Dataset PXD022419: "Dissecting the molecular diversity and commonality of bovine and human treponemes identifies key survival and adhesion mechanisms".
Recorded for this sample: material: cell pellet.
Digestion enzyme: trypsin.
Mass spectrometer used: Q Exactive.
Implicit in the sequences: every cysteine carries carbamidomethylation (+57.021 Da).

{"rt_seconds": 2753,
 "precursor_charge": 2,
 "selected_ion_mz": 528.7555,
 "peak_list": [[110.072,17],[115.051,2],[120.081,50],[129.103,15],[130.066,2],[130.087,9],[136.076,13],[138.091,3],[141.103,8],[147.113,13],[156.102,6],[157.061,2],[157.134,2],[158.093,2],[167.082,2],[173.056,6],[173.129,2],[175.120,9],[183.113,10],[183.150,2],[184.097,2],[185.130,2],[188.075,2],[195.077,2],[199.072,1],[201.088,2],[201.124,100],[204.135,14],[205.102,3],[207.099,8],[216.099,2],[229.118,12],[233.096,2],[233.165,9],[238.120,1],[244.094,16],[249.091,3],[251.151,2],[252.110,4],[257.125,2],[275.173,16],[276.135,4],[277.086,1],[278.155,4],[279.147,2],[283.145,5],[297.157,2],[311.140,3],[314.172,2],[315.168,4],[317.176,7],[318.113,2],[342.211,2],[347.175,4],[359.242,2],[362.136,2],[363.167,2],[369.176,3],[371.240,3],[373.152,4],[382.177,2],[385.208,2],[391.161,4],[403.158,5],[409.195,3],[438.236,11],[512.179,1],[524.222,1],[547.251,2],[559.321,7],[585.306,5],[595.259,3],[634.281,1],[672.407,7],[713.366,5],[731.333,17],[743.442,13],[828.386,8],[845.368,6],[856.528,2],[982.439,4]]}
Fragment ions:
- y1, 147.113
- y2, 204.135
- y3, 275.173
- y4, 438.236
- y5, 585.306
- y7, 713.366
- y8, 828.386
- b2, 229.118
- y1-H2O, 129.103
- y1-NH3, 130.087
- a2, 201.124
- int. DG, 173.056
- int. DGA, 244.094
- int. GAF, 276.135
- int. FY-CO, 283.145
- int. FY, 311.140
- int. AFY, 382.177
- int. DGAF, 391.161
- F immonium, 120.081
- Y immonium, 136.076
Candidates:
#1 DLDGAFYAGK (99%)
PTMs: none; Formula: C48H69N11O16; Theoretical neutral mass: 1055.4924 Da; Precursor neutral mass: 1055.496 Da
Looks chimeric with: NSLAIAELAR (2+, m/z 529.31): y1 175.120, b3 315.168, y3 359.242, y5 559.321, y6 672.407, y7 743.442, y8 856.528